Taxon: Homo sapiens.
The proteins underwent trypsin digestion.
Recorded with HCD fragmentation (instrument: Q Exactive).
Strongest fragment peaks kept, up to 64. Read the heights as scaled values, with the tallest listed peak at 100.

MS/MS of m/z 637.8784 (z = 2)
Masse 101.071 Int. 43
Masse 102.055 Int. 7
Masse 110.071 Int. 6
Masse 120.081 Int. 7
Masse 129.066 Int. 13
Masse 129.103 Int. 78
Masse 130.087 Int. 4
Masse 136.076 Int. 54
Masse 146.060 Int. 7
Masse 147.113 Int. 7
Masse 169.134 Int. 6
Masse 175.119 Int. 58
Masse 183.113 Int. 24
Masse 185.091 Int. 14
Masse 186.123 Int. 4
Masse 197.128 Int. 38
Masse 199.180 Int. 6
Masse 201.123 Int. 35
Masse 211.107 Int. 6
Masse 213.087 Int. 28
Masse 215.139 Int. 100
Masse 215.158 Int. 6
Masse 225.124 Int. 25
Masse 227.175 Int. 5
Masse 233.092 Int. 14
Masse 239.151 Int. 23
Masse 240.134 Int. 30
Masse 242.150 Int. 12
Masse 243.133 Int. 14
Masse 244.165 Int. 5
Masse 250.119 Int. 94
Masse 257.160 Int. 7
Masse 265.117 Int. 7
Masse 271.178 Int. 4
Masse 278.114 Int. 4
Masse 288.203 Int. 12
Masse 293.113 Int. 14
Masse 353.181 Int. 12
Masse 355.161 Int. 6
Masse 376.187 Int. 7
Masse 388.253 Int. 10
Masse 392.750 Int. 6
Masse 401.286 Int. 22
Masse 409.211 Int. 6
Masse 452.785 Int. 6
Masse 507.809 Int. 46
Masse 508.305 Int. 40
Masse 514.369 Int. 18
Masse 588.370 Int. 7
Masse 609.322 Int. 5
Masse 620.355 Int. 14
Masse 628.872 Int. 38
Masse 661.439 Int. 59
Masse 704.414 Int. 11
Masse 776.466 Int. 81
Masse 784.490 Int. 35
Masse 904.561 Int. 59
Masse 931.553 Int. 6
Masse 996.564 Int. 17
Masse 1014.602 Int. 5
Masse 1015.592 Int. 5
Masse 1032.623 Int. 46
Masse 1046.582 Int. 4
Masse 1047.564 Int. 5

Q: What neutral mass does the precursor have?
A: Multiplying (m/z − 1.00728) by 2 gives a neutral mass of 1273.742 Da.

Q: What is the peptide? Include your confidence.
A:
- EIQKDFLLLR (confidence 99%)

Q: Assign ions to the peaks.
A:
mz,ion
215.139,a2
776.466,y6
904.561,y7
661.439,y5
175.119,y1
1032.623,y8
507.809,y8-18^2
101.071,imm Q
508.305,y8-17^2
628.872,precursor-18^2
225.124,b2-18
401.286,y3
514.369,y4
243.133,b2
242.150,internal IQ
288.203,y2
353.181,b3-18
102.055,a1
257.160,internal QK
120.081,imm F
376.187,internal DFL
199.180,internal LL-28
452.785,y7^2
1014.602,y8-18
1015.592,y8-17
227.175,internal LL
271.178,y2-17